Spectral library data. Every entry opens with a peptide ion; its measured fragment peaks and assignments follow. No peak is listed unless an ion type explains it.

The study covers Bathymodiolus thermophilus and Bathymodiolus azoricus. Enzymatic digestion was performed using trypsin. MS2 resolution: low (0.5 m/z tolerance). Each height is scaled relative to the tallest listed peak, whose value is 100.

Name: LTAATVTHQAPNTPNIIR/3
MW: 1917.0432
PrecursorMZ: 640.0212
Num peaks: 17
215.1 5 b2+
306.7 8 y5++
497.9 55 b10++
539.3 9 b6-H2O+ or y15-H2O+++
562.6 13 y10++
603.2 12 b12++
612.4 28 y5+
613.5 12 y5+ isotope
681.6 21 y12++
713.5 9 y6+
731.0 12 y13++
781.7 24 y14++
843.7 26 y16-H2O++
852.7 100 y16++
924.5 44 y8+
925.6 16 y8+ isotope
994.5 57 b10+
Assignment confidence: 99%

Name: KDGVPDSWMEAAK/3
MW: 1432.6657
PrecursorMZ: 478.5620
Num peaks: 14
159.1 7 immonium W
289.3 5 y3+
368.3 23 y6++
400.3 37 b4+
411.8 18 y7++
418.4 29 y4+
434.4 61 b8-H2O++
443.4 27 b8++
469.1 17 y8++
549.3 100 y5+
550.3 17 y5+ isotope
644.2 27 b12++ or y12-H2O++
699.4 9 b7+
735.3 8 y6+
Assignment confidence: 99%

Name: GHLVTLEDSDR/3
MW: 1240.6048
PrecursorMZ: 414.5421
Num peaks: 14
175.1 4 y1+
302.4 60 b6-H2O++ or y5-H2O++
311.3 49 y5++ or b6++
366.9 28 b7-H2O++
375.9 87 b7++
377.3 19 y3+
433.4 17 b8++
490.3 5 b5-H2O+
492.2 100 y4+
493.2 13 y4+ isotope
508.3 15 b5+
509.4 6 b5+ isotope
603.3 28 y5-H2O+ or b6-H2O+
621.4 76 b6+ or y5+
Assignment confidence: 99%

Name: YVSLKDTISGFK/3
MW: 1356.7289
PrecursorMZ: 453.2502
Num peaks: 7
235.2 16 a2+
263.2 8 b2+
438.2 13 y4+
539.4 4 y10-H2O++
548.5 100 y10++
598.2 5 y11++
807.5 2 b7+
Assignment confidence: 99%

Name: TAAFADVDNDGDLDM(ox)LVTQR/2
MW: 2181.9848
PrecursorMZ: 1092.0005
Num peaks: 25
404.4 76 y3+
503.4 24 y4+
559.3 19 b6-H2O+
577.2 14 b6+
676.4 22 b7+
878.6 47 y7+
905.4 18 b9+
991.6 46 y8+
992.6 15 y8+ isotope
1006.2 39 y18++
1020.5 18 b10+
1106.7 18 y9+
1163.6 35 y10+
1277.6 13 a13+
1278.7 22 y11+
1288.6 23 b13-NH3+
1289.6 16 b13-NH3+ isotope
1305.6 14 b13+
1507.7 100 y13+
1508.6 100 y13+ isotope
1549.6 16 b15-H2O+
1662.8 32 b16-H2O+
1722.0 33 y15+
1779.8 79 b17+
1780.9 21 b17+ isotope
Assignment confidence: 99%